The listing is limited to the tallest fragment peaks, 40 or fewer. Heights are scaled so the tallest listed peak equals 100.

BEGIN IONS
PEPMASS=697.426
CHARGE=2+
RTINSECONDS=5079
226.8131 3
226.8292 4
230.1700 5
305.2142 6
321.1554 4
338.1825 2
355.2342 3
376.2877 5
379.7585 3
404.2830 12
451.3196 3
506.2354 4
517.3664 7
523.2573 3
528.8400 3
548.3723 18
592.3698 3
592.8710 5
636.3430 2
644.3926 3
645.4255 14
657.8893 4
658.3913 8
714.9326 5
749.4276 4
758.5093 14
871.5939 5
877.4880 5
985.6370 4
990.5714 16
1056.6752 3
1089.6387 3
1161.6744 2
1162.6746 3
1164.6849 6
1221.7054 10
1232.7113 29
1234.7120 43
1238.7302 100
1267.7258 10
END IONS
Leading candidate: (+304.21)-VLQLINAYR 0.99
Elemental formula: C58[13C]7H109N15[15N]2O16
Calculated mass: 1392.8414 Da
Explained intensity: 30%
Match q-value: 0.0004
Neutral mass: 1392.837 Da
Order not fixed by the main ion series: Y8-R9
Marked peaks:
y2	338.1825
y4	523.2573
y5	636.3430
y6	749.4276
y7	877.4880
y8	990.5714
b1	404.2830
b2	517.3664
b3	645.4255
b4	758.5093
b5	871.5939
b6	985.6370
b7	1056.6752
y2-NH3	321.1554
y4-NH3	506.2354
a1	376.2877
int LQL	355.2342
cleaved tag	305.2142

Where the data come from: Enzyme used for proteolysis: trypsin. Spectra from Orbitrap Fusion Lumos.